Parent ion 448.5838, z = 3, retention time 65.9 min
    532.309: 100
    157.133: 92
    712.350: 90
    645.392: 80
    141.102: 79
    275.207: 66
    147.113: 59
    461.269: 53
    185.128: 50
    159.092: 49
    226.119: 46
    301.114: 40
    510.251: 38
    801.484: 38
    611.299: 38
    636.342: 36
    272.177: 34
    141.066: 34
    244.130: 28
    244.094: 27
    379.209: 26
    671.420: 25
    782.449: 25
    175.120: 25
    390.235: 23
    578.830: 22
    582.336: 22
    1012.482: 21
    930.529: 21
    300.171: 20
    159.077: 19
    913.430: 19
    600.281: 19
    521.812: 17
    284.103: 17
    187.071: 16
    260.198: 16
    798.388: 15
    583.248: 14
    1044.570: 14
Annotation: 147.113: y1, 159.092: imm W, 272.177: a2, 275.207: y2, 300.171: b2, 301.114: int(NEG), 390.235: y3, 461.269: y4, 532.309: y5, 583.248: b5-NH3, 600.281: b5, 645.392: y6, 801.484: y8, 930.529: y9, 1044.570: y10
First choice: LWNEGVLAADKK, probability 99%
Precursor mass error: +3.8 ppm | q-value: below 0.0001 | Species: Mus musculus | Observed mass: 1342.730 Da
Apparently also in the isolation window: ALTTMGFR, charge 2, m/z 448.74; its peaks: 175.120: y1, 185.128: b2, 379.209: y3, 510.251: y4, 611.299: y5, 712.350: y6

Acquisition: Species sampled: Mus musculus. Proteins were subjected to digestion with trypsin. Instrument and fragmentation method: Orbitrap Exploris 480, HCD.